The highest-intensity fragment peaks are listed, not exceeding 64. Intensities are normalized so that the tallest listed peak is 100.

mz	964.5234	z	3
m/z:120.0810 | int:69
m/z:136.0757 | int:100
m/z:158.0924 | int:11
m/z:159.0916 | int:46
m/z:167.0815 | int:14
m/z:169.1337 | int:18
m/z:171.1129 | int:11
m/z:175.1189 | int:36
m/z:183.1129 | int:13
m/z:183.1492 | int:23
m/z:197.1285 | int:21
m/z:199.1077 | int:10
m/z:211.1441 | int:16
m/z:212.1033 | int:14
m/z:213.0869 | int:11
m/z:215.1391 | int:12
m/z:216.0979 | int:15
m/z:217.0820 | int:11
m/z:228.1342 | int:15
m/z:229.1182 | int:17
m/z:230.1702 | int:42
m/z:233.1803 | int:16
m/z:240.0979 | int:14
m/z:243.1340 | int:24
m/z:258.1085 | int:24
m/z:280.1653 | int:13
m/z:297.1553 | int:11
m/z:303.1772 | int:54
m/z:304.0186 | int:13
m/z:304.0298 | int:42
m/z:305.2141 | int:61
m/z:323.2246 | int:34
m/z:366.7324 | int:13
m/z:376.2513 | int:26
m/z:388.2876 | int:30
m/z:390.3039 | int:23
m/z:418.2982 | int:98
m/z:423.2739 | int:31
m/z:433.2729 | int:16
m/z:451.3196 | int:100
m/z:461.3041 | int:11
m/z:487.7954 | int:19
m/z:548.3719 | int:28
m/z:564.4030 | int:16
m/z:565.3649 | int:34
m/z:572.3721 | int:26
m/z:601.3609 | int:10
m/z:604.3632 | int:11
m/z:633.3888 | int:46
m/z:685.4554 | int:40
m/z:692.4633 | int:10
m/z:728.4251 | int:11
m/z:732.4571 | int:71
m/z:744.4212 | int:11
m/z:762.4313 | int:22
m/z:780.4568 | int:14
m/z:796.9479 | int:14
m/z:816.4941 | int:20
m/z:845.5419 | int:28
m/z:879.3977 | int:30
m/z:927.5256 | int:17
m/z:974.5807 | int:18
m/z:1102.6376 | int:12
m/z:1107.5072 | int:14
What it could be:
- (tmtpro)-LTNVLEQVLNSGLVIDGTMATDQR - 0.90
Modified residues: a TMTpro tag on the N-terminus; Chemical formula: C117[13C]7H212N32[15N]2O42S; Calculated mass: 2890.5395 Da; Mass error: +3.1 ppm; Backbone bonds with an ion: 10 of 23; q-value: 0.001; Measured neutral mass: 2890.548 Da; Residues whose order the peaks leave open: T2-N3, V8-V14, I15-D16, G17-D22
What each peak is: y1 (175.1189); y2 (303.1772); y8 (879.3977); y10 (1107.5072); b1 (418.2982); b3 (633.3888); b4 (732.4571); b5 (845.5419); b6 (974.5807); b7 (1102.6376); y1-NH3 (158.0924); a1 (390.3039); tag ion (305.2141)

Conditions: Sample organism: Rattus norvegicus. Recorded for this sample: strain: Wistar (RjHan:WI), male; material: liver; fraction: 2. enzyme=trypsin. Measured on Q Exactive HF (HCD).